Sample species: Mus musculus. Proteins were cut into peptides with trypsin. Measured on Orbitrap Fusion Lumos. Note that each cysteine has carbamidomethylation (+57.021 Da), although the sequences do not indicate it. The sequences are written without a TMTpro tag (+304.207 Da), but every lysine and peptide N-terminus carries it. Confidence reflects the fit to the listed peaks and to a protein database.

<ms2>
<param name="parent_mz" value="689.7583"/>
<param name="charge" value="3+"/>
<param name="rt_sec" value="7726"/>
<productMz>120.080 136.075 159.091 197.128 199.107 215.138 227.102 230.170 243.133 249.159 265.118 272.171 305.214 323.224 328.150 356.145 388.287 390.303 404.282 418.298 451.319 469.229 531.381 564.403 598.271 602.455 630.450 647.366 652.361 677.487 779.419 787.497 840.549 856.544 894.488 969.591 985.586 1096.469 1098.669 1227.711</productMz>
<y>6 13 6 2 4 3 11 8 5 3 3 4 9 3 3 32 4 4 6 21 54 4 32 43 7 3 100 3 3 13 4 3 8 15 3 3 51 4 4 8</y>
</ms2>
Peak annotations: 136.075 is imm. Y, 197.128 is int. VP, 199.107 is int. PE-CO, 215.138 is int. EI-CO, 227.102 is int. PE, 243.133 is int. EI, 305.214 is intact tag, 356.145 is int. PEE, 390.303 is a1, 418.298 is b1, 451.319 is y1, 469.229 is int. PEEI, 531.381 is b2, 564.403 is y2, 598.271 is int. PEEIE, 602.455 is a3, 630.450 is b3, 677.487 is y3, 840.549 is y4, 856.544 is b5, 969.591 is y5, 985.586 is b6, 1098.669 is b7, 1227.711 is b8
ID: IIVPEEIEYLLK
Certainty: confident
Also possible: none in contention
Precursor error: +0.3 ppm; Explained intensity: 88%; Backbone bonds with an ion: 10 of 11; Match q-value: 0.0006; Source protein: Switch-associated protein 70 (Swap70, Q6A028); Residues: 133-144; Organism: Mus musculus; Observed mass: 2066.253 Da; Termini: one end was not made by the enzyme; Residues the ladder does not order: P4-E5